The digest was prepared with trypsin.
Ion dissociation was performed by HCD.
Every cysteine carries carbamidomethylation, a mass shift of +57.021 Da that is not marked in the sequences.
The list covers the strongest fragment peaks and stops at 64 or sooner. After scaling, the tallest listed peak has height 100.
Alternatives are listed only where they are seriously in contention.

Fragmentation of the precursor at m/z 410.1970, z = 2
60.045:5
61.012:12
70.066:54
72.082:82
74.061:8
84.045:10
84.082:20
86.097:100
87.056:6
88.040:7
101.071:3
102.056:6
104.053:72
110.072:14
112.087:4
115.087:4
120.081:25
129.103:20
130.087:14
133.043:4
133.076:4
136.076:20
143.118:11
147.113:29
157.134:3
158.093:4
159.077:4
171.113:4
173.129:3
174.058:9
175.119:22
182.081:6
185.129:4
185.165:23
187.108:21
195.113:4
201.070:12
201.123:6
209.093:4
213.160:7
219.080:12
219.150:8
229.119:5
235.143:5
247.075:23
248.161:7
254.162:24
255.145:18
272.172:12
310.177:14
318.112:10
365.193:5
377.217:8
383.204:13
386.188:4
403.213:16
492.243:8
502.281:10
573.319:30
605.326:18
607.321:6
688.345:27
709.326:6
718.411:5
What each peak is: imm P (70.07); imm V (72.08); imm D (88.04); imm M (104.05); imm R-NH3 (112.09); internal AV-CO (143.12); y1-NH3 (158.09); internal AV (171.11); y1 (175.12); a2 (219.08); b2 (247.08); y2-H2O (254.16); y2-NH3 (255.15); y2 (272.17); b3 (318.11); y3-NH3 (386.19); y3 (403.21); y4 (502.28); y5 (573.32); y6 (688.35)
Putative peptide: MDAVMPR (prob. 99%)
PTMs: none; Molecular formula: C33H58N10O10S2; Monoisotopic mass: 818.3779 Da; Bonds covered: 6 of 6; Precursor neutral mass: 818.379 Da; Order taken from the database: none